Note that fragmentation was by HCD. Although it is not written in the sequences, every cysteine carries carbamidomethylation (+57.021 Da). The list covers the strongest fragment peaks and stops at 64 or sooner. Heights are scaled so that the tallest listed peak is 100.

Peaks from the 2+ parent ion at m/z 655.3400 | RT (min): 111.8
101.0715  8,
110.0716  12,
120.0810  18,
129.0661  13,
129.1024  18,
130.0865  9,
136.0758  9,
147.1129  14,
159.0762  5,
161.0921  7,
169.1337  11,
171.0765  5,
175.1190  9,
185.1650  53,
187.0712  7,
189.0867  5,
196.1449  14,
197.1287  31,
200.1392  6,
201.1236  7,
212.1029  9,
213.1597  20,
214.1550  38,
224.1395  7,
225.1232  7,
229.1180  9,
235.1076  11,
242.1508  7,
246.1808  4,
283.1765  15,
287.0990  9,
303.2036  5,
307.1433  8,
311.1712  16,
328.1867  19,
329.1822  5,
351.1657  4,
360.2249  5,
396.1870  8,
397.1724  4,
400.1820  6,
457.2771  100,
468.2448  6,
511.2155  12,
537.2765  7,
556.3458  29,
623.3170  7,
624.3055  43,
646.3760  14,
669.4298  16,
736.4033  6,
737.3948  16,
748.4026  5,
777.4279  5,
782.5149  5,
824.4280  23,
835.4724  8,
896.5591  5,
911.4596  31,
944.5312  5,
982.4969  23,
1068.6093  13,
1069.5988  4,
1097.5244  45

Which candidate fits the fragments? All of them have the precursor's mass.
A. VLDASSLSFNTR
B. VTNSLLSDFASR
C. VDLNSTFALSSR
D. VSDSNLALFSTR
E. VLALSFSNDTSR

Choice A (VLDASSLSFNTR).

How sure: 0.99
What each peak is:
y1+ 175.12
y4+ 537.28
y5+ 624.31
y6+ 737.39
y7+ 824.43
y8+ 911.46
y9+ 982.50
y10+ 1097.52
b2+ 213.16
b3+ 328.19
b5-H2O+ 468.24
a2+ 185.17
immonium F 120.08